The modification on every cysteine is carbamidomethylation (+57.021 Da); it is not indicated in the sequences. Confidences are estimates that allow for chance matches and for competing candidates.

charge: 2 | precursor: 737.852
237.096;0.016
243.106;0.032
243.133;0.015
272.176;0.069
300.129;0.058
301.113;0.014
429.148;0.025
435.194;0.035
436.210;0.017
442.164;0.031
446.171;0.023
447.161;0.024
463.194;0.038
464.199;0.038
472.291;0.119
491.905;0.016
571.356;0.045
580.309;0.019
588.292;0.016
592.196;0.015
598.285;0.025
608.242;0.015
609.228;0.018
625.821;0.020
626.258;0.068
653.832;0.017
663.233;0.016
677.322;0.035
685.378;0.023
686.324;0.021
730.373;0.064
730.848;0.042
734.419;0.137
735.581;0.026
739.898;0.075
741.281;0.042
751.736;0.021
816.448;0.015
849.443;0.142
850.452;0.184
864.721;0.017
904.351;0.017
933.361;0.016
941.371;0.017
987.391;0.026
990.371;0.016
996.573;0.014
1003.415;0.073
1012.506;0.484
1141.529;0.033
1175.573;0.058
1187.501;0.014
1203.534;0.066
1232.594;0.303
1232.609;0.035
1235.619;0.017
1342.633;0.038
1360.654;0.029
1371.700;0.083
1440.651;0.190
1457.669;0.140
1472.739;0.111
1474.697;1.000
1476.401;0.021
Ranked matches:
- NQGYYDYVK(+72.02)PR, probability 90%
Modified residues: lactylation on K9 | Monoisotopic mass: 1473.6888 Da | Share of listed intensity explained: 65% | Backbone bonds with an ion: 9 of 10 | Source protein: 2-oxoglutarate dehydrogenase complex component E1 (Ogdh, Q60597) | Location: 962-972 | Organism: Mus musculus | Observed mass: 1473.689 Da | Order taken from the database: P10-R11
Assignments:
b2: 243.11
y2: 272.18
b3: 300.13
int(YYD): 442.16
b4-NH3: 446.17
b4: 463.19
y3: 472.29
y4: 571.36
y8++: 588.29
b5-H2O: 608.24
b5-NH3: 609.23
b5: 626.26
y5: 734.42
b6: 741.28
y6: 849.44
b7: 904.35
b8: 1003.42
y7: 1012.51
y8: 1175.57
b9: 1203.53
y9: 1232.59
y10-H2O: 1342.63
y10: 1360.65
p: 1474.70

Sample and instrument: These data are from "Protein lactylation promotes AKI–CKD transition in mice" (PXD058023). organism=Mus musculus. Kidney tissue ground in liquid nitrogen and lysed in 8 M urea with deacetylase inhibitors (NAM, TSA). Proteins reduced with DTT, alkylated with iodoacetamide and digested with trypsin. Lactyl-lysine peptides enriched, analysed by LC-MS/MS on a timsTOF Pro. Recorded for this sample: material: kidney. Proteins were cut into peptides with trypsin. The mass spectrometer was timsTOF Pro. These are deconvoluted peaks, so an ion of higher charge, the precursor included, can appear at its 1+ m/z.